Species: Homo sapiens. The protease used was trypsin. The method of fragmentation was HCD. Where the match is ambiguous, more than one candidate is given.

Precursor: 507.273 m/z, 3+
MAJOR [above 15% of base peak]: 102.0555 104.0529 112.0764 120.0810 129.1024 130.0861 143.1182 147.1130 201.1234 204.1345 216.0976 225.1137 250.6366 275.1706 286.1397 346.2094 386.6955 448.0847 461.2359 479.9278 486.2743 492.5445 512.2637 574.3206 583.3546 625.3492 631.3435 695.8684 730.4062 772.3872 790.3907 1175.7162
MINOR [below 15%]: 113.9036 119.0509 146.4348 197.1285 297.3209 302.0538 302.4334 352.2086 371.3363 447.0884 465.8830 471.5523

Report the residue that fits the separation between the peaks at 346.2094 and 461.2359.
The match is aspartate (D): gap 115.0265, residue mass 115.0269.

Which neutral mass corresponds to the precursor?
Result 1518.797 Da; calc: (m/z − 1.00728) × 3.

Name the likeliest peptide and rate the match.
{"EMRILM[Oxidation]VGLDAAGK": "98%"}

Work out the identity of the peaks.
147.1130 is y1, 204.1345 is y2, 275.1706 is y3, 346.2094 is y4, 461.2359 is y5, 574.3206 is y6, 631.3435 is y7, 730.4062 is y8, 790.3907 is b6, 129.1024 is y1-H2O, 130.0861 is y1-NH3, 512.2637 is b4-H2O, 625.3492 is b5-H2O, 772.3872 is b6-H2O, 386.6955 is b6-H2O++, 102.0555 is a1, 286.1397 is internal GLD, 104.0529 is imm(M)

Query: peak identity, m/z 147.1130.
Ion y1 is the peak at m/z 147.1130: the last residue (K), charge 1+.

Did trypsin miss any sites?
No cut occurred after R3, so the count is 1.

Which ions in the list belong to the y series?
y1, y2, y3, y4, y5, y6, y7 and y8.

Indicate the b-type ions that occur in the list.
b6.